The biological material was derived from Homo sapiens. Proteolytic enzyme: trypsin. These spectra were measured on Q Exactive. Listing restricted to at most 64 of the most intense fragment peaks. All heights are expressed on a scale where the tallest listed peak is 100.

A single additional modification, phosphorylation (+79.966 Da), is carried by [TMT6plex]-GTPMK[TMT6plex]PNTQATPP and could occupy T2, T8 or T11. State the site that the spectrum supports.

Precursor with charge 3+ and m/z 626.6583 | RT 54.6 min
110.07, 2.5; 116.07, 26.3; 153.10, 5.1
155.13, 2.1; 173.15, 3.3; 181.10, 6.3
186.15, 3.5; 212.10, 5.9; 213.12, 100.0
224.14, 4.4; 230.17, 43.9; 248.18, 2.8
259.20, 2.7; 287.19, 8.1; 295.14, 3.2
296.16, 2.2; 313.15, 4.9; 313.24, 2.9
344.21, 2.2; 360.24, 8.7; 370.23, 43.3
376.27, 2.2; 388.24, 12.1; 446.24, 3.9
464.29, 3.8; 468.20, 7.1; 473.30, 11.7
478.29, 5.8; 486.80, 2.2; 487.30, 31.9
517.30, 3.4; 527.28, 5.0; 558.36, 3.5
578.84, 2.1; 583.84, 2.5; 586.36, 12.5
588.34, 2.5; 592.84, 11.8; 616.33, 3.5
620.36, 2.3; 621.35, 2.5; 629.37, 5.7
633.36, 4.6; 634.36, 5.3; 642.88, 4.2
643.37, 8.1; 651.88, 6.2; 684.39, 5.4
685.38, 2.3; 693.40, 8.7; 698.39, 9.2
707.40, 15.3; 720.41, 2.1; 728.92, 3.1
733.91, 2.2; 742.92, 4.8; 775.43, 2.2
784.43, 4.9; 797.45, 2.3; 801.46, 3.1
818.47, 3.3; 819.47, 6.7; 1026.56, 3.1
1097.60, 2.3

Compatible with b8 2+ at 643.37, b9 2+ at 707.40 and b10 2+ at 742.92: T11. Not compatible: T8. The ions b2 at 388.24, b5 2+ at 487.30 and b9 2+ at 707.40 fit T11 and not T2. Site = T11; peptide = [TMT6plex]-GTPMK[TMT6plex]PNTQAT[Phospho]PP.

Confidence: fairly high
Peaks accounted for: {"y1": 116.07, "int PN": 212.10, "y2": 213.12, "whole tag": 230.17, "a1": 259.20, "b1": 287.19, "int PNT-H2O": 295.14, "y3-H3PO4": 296.16, "int PNT": 313.15, "a2": 360.24, "b2-H2O": 370.23, "b2": 388.24, "b5-H2O 2+": 478.29, "b5 2+": 487.30, "b7-H2O 2+": 583.84, "int PMK[TMT6plex]": 586.36, "a4": 588.34, "b7 2+": 592.84, "b4": 616.33, "b8-H2O 2+": 634.36, "b8 2+": 643.37, "b9-H2O 2+": 698.39, "b9 2+": 707.40, "b10-H2O 2+": 733.91, "b10 2+": 742.92, "b11-H3PO4 2+": 784.43, "int PMK[TMT6plex]PN": 797.45}